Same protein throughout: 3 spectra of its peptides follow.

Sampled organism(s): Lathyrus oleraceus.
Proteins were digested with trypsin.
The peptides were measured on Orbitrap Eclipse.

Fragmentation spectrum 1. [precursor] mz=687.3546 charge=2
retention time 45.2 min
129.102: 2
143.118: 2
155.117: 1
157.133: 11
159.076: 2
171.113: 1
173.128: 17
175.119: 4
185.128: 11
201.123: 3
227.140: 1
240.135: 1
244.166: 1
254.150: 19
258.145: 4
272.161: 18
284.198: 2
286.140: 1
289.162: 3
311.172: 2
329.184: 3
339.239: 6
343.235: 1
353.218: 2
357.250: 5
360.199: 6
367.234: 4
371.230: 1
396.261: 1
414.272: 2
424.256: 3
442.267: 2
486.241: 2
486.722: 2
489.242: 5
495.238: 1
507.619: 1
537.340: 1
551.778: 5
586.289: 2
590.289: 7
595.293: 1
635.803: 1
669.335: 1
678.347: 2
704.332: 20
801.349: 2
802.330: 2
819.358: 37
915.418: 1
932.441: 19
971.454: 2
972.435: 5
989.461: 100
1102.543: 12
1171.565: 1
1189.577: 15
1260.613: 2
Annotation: y1 at 175.119; y2 at 289.162; y3 at 360.199; y4 at 489.242; y5 at 590.289; y6 at 704.332; y7 at 819.358; y8 at 932.441; y9 at 989.461; y9^2+ at 495.238; y10 at 1102.543; y10^2+ at 551.778; y11 at 1189.577; y11^2+ at 595.293; y12 at 1260.613; b2 at 185.128; b3 at 272.161; b5 at 442.267; y7-18 at 801.349; y7-17 at 802.330; y8-17 at 915.418; y9-18 at 971.454; y9-17 at 972.435; y9-17^2+ at 486.722; y11-18 at 1171.565; y11-18^2+ at 586.289; b3-18 at 254.150; b4-18 at 367.234; b5-18 at 424.256; b6-18 at 537.340; a2 at 157.133; a3 at 244.166; a5 at 414.272; precursor-18^2+ at 678.347; internal IG-28 at 143.118; internal AS at 159.076; internal IG at 171.113; internal SI-28 at 173.128; internal SI at 201.123; internal SIG-18 at 240.135; internal SIG at 258.145; internal IGL at 284.198; internal GLD at 286.140; internal ASIG at 329.184; internal SIGL at 371.230
Best hit: LASIGLDNTEANR [confident, 99%]

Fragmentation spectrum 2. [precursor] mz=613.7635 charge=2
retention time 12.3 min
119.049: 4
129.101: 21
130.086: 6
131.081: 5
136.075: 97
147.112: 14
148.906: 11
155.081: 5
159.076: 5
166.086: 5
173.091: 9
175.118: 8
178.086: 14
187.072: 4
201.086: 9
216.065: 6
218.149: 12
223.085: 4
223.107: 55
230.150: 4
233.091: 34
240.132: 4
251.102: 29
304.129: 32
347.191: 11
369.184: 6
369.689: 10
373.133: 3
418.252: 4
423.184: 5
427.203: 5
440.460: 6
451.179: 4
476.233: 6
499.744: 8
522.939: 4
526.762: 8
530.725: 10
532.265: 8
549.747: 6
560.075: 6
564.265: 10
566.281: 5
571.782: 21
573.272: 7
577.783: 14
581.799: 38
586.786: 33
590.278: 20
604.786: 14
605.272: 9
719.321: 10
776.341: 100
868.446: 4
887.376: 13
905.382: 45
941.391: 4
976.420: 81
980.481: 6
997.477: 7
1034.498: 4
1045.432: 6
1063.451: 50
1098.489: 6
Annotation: y1 at 147.112; y2 at 218.149; y3 at 347.191; y4 at 476.233; y5 at 590.278; y6 at 719.321; y7 at 776.341; y8 at 905.382; y9 at 976.420; y10 at 1063.451; b2 at 251.102; b4 at 451.179; y1-18 at 129.101; y1-17 at 130.086; y8-18 at 887.376; y10-18 at 1045.432; b2-18 at 233.091; b3-18 at 304.129; a2 at 223.107; a4 at 423.184; internal SA-28 at 131.081; internal SA at 159.076; internal AE-28 at 173.091; internal EG at 187.072; internal AE at 201.086; internal ENE at 373.133; Imm-Y at 136.075
Best hit: YSAEGENEEAK [confident, 99%]

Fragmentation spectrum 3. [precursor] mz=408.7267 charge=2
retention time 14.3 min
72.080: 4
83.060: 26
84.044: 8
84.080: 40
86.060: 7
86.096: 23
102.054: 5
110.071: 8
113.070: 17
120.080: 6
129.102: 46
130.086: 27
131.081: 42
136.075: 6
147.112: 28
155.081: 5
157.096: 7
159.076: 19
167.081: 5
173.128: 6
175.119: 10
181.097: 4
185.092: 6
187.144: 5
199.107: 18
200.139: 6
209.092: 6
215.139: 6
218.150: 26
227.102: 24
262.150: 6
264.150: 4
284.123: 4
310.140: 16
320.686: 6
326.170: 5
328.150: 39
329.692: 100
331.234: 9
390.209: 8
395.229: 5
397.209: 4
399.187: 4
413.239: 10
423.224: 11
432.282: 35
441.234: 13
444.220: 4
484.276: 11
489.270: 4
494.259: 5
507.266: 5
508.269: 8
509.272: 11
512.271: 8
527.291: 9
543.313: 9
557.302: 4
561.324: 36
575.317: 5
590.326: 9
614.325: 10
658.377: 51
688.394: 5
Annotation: y1 at 147.112; y2 at 218.150; y3 at 331.234; y4 at 432.282; y5 at 561.324; y6 at 658.377; y6^2+ at 329.692; b2 at 159.076; y1-18 at 129.102; y1-17 at 130.086; y2-18 at 200.139; y5-18 at 543.313; y6-18^2+ at 320.686; a2 at 131.081; internal SP-28 at 157.096; internal SP-18 at 167.081; internal SP at 185.092; internal TI-28 at 187.144; internal PE-28 at 199.107; internal PE-18 at 209.092; internal TI at 215.139; internal PE at 227.102; internal PET-18 at 310.140; internal PET at 328.150; internal PETI at 441.234; internal PETIA at 512.271; Imm-E-18 at 84.044; Imm-K-17 at 84.080; Imm-L/I at 86.096; Imm-E at 102.054
Best hit: ASPETIAK [confident, 99%]

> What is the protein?
Fructose-bisphosphate aldolase (KIW84_065976, A0A9D4WGV9, Pisum sativum).

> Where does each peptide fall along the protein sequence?
LASIGLDNTEANR (75-87), ASPETIAK (273-280), YSAEGENEEAK (370-380).

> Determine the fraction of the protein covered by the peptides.
In residues: 32 of 390, or 8%.